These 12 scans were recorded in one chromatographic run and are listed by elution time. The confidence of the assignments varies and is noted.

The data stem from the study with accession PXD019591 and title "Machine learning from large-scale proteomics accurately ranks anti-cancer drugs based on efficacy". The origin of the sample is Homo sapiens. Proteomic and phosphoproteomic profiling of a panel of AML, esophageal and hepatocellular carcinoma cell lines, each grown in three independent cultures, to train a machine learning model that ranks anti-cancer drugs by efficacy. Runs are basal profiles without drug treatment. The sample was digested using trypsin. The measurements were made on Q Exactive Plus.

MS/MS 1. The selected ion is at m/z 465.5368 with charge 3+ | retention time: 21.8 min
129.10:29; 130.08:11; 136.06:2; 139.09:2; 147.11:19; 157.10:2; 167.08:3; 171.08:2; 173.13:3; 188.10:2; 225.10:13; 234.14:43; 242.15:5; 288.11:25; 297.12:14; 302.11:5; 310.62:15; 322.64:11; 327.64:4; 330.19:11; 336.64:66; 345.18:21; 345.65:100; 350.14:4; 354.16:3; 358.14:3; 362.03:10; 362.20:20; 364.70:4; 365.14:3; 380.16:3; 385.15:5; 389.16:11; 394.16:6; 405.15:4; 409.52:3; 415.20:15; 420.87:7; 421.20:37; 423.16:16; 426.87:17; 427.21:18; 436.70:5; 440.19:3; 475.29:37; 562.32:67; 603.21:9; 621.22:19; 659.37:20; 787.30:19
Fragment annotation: 147.11 [y(1)]; 234.14 [y(2)]; 362.20 [y(3)]; 475.29 [y(4)]; 562.32 [y(5)]; 659.37 [y(6)]; 330.19 [y(6)^2]; 440.19 [b(4)]; 129.10 [y(1)-18]; 130.08 [y(1)-17]; 345.18 [y(3)-17]; 364.70 [y(7)-98^2]; 423.16 [b(4)-17]; 188.10 [a(2)]
Leading candidate: QSHSES[+79.9663]PSLQSK - 99%

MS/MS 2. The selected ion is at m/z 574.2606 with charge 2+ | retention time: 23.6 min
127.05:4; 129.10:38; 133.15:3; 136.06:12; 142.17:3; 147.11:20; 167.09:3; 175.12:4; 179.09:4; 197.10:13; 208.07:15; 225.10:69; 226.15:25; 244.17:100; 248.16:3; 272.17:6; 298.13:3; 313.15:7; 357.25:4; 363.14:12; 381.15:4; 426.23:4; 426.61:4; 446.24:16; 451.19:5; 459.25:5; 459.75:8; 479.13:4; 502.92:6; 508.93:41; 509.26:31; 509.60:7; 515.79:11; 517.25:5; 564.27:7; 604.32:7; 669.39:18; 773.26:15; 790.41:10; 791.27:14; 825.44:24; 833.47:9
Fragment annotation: 147.11 [y(1)]; 244.17 [y(2)]; 357.25 [y(3)]; 669.39 [y(6)]; 225.10 [b(2)]; 479.13 [b(4)]; 791.27 [b(7)]; 226.15 [y(2)-18]; 825.44 [y(8)-98]; 381.15 [b(4)-98]; 773.26 [b(7)-18]; 197.10 [a(2)]; 313.15 [internal-PSQ]; 426.23 [internal-PSQI]
Leading candidate: SHS[+79.9663]SPSQIPK - 55% / SHSS[+79.9663]PSQIPK - 45%
The peaks do not settle the modification site.

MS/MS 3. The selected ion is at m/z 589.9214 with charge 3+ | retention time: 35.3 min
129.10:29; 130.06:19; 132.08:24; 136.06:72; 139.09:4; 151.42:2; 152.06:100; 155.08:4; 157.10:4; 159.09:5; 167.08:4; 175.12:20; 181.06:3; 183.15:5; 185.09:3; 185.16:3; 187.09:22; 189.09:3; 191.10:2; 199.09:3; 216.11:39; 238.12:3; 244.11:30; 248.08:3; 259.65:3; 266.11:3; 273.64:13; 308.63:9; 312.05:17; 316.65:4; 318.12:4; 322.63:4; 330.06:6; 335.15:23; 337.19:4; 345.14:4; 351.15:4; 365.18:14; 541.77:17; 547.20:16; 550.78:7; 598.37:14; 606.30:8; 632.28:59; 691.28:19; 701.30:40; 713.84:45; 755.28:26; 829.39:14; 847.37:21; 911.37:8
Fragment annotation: 175.12 [y(1)]; 335.15 [y(2)]; 632.28 [y(5)]; 316.65 [y(5)^2]; 244.11 [b(2)]; 318.12 [y(2)-17]; 701.30 [y(6)-98]; 351.15 [y(6)-98^2]; 829.39 [y(7)-98]; 541.77 [y(10)-98^2]; 606.30 [y(11)-98^2]; 713.84 [y(13)-98^2]; 216.11 [a(2)]; 155.08 [internal-GP]; 345.14 [internal-SQE]; 159.09 [imm. W]
Leading candidate: GWSQEGPVKS[+79.9663]PAEC[+57.0215]R - 99%

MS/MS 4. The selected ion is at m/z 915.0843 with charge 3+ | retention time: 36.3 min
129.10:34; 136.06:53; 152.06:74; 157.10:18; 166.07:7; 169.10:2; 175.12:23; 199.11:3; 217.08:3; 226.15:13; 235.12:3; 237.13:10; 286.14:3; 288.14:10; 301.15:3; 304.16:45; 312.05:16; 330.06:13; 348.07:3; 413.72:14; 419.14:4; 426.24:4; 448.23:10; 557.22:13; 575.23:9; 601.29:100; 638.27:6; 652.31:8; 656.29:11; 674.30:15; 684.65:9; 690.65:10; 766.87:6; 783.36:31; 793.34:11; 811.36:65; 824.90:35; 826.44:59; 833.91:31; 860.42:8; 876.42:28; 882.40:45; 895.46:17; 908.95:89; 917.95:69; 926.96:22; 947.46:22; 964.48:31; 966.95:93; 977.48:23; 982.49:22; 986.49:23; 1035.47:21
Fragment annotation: 175.12 [y(1)]; 304.16 [y(2)]; 601.29 [y(5)]; 301.15 [y(5)^2]; 826.44 [y(7)]; 413.72 [y(7)^2]; 966.95 [y(17)^2]; 1035.47 [y(18)^2]; 157.10 [b(2)]; 286.14 [b(3)]; 575.23 [b(6)]; 674.30 [b(7)]; 811.36 [b(8)]; 766.87 [b(15)^2]; 895.46 [y(8)-98]; 448.23 [y(8)-98^2]; 982.49 [y(9)-98]; 833.91 [y(15)-98^2]; 917.95 [y(17)-98^2]; 986.49 [y(18)-98^2]; 557.22 [b(6)-18]; 656.29 [b(7)-18]; 793.34 [b(8)-18]; 129.10 [a(2)]; 783.36 [a(8)]; 169.10 [internal-PA]; 199.11 [internal-PT]; 217.08 [internal-ES]; 226.15 [internal-PK]; 235.12 [internal-HP]; 237.13 [internal-VH]; 419.14 [internal-ESSD]; 426.24 [internal-PTVQ]
Leading candidate: GVESSDVHPAPTVQQMSS[+79.9663]PKPAEER - 99%

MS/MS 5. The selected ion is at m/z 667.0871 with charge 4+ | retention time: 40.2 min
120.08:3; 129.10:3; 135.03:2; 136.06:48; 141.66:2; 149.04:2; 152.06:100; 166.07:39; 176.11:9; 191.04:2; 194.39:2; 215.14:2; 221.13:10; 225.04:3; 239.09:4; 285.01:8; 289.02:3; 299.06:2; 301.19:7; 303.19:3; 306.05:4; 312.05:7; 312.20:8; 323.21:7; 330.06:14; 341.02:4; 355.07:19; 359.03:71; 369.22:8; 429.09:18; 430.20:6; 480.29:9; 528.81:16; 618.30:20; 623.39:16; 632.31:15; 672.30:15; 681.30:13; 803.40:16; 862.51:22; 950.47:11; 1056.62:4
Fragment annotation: 301.19 [y(3)]; 623.39 [y(6)]; 312.20 [y(6)^2]; 862.51 [y(9)]; 480.29 [y(10)^2]; 1056.62 [y(11)]; 528.81 [y(11)^2]; 129.10 [y(1)-18]; 221.13 [a(2)]; 120.08 [imm. F]
Leading candidate: FTPPAESGS[+79.9663]PSKETLPPPAAPPKPGK - 25% / FT[+79.9663]PPAESGSPSKETLPPPAAPPKPGK - 10% / FTPPAESGSPSKET[+79.9663]LPPPAAPPKPGK - 5% / FTPPAESGSPS[+79.9663]KETLPPPAAPPKPGK - 5%
The peaks do not settle the modification site.

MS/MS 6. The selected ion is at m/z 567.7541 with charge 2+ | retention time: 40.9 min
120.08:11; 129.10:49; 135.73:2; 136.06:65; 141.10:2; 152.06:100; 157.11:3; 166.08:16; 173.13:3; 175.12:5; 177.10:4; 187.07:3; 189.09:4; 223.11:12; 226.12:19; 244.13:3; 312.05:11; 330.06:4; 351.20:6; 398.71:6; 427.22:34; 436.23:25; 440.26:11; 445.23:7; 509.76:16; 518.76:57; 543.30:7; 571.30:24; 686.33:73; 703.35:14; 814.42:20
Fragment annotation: 166.08 [y(1)]; 223.11 [y(2)]; 351.20 [y(3)]; 440.26 [b(4)-98]; 571.30 [b(5)-98]; 686.33 [b(6)-98]; 814.42 [b(7)-98]; 436.23 [b(8)-98^2]; 518.76 [prec-98^2]; 244.13 [internal-DK]; 120.08 [imm. F]
Leading candidate: RTLS[+79.9663]MDKGF - 60% / RT[+79.9663]LSMDKGF - 35%
The peaks do not settle the modification site.

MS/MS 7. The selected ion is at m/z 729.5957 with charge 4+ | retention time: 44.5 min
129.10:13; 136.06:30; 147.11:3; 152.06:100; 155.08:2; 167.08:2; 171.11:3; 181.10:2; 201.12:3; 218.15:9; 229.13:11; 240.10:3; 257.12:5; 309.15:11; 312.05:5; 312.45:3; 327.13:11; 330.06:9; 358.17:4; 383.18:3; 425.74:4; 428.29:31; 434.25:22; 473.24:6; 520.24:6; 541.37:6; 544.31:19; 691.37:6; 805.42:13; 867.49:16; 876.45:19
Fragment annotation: 147.11 [y(1)]; 218.15 [y(2)]; 428.29 [y(4)]; 541.37 [y(5)]; 867.49 [y(8)]; 434.25 [y(8)^2]; 129.10 [y(1)-18]; 201.12 [y(2)-17]; 425.74 [y(8)-17^2]; 181.10 [b(2)-98]; 327.13 [internal-PND]
Leading candidate: T[+79.9663]PEKLDNTPASPPRS[+79.9663]PAEPNDIPIAK - 15% / T[+79.9663]PEKLDNTPAS[+79.9663]PPRSPAEPNDIPIAK - 15% / TPEKLDNTPAS[+79.9663]PPRS[+79.9663]PAEPNDIPIAK - 10% / TPEKLDNT[+79.9663]PASPPRS[+79.9663]PAEPNDIPIAK - 5%
The peaks do not settle the modification site.

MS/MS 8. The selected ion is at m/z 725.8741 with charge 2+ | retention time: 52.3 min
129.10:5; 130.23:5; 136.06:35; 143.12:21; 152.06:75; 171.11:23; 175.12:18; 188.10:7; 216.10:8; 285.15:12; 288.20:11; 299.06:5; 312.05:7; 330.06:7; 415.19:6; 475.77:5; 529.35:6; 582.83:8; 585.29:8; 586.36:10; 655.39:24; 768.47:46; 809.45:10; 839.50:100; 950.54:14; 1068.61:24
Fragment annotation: 175.12 [y(1)]; 288.20 [y(2)]; 529.35 [y(5)]; 586.36 [y(6)]; 171.11 [b(2)]; 285.15 [b(3)]; 585.29 [b(6)]; 655.39 [y(7)-98]; 768.47 [y(8)-98]; 839.50 [y(9)-98]; 1068.61 [y(11)-98]; 143.12 [a(2)]; 188.10 [internal-NT-28]; 216.10 [internal-NT]; 415.19 [internal-NTQA]
Leading candidate: AVNTQALS[+79.9663]GAGILR - 99%

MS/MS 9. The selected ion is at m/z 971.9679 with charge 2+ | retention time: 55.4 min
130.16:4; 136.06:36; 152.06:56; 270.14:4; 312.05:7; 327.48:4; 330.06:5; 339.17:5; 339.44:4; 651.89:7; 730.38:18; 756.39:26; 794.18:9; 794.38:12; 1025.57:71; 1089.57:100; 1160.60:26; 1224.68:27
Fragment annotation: 794.38 [y(7)]; 1089.57 [y(10)]; 1160.60 [y(11)]; 730.38 [y(7)-64]; 1025.57 [y(10)-64]; 1224.68 [y(12)-64]; 270.14 [b(3)-98]; 756.39 [b(8)-98]
Leading candidate: S[+79.9663]LSSSLQAPVVSTVGM[+15.9949]QR - 35% / SLS[+79.9663]SSLQAPVVSTVGM[+15.9949]QR - 10% / SLSSS[+79.9663]LQAPVVSTVGM[+15.9949]QR - 10% / SLSS[+79.9663]SLQAPVVSTVGM[+15.9949]QR - 5%
The peaks do not settle the modification site.

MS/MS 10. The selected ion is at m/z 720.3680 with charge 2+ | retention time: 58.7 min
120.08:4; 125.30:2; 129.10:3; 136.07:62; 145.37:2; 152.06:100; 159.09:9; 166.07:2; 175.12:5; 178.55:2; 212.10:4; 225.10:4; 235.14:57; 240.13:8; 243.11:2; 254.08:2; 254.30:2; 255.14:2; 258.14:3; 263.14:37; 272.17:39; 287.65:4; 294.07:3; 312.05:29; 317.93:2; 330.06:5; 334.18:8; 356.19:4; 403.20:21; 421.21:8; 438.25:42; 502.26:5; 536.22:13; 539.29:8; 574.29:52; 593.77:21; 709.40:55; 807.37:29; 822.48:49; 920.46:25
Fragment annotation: 175.12 [y(1)]; 272.17 [y(2)]; 536.22 [y(4)]; 807.37 [y(7)]; 920.46 [y(8)]; 263.14 [b(2)]; 334.18 [b(3)]; 421.21 [b(4)]; 255.14 [y(2)-17]; 438.25 [y(4)-98]; 539.29 [y(5)-98]; 709.40 [y(7)-98]; 822.48 [y(8)-98]; 403.20 [b(4)-18]; 502.26 [b(5)-18]; 235.14 [a(2)]; 240.13 [internal-VAS-18]; 258.14 [internal-VAS]
Leading candidate: YVASVLGLTPS[+79.9663]PR - 99%

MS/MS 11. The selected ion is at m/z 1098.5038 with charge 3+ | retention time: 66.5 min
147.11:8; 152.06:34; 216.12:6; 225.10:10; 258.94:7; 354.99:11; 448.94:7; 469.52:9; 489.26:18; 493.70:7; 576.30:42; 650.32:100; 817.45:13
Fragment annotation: 147.11 [y(1)]; 489.26 [y(5)]; 576.30 [y(6)]; 817.45 [y(8)]; 225.10 [b(2)]; 650.32 [b(7)-98]
Leading candidate: HSVTAAT[+79.9663]PPPS[+79.9663]PTSGESGDLLSNLLQSPSSAK - 20% / HSVTAAT[+79.9663]PPPSPTSGESGDLLS[+79.9663]NLLQSPSSAK - 5%
The peaks do not settle the modification site.

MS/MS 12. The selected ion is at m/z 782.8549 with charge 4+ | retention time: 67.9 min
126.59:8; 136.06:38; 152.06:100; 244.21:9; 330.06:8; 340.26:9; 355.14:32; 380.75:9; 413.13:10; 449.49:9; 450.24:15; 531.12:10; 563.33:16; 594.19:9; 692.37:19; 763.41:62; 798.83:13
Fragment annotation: 450.24 [y(3)]; 563.33 [y(4)]; 692.37 [y(5)]; 763.41 [y(6)]
Leading candidate: S[+79.9663]LSSS[+79.9663]PQAQPPRPAELSDEEVAELFQR - 15% / SLSSS[+79.9663]PQAQPPRPAELS[+79.9663]DEEVAELFQR - 10% / SLS[+79.9663]SS[+79.9663]PQAQPPRPAELSDEEVAELFQR - 5% / SLSS[+79.9663]S[+79.9663]PQAQPPRPAELSDEEVAELFQR - 5%
The peaks do not settle the modification site.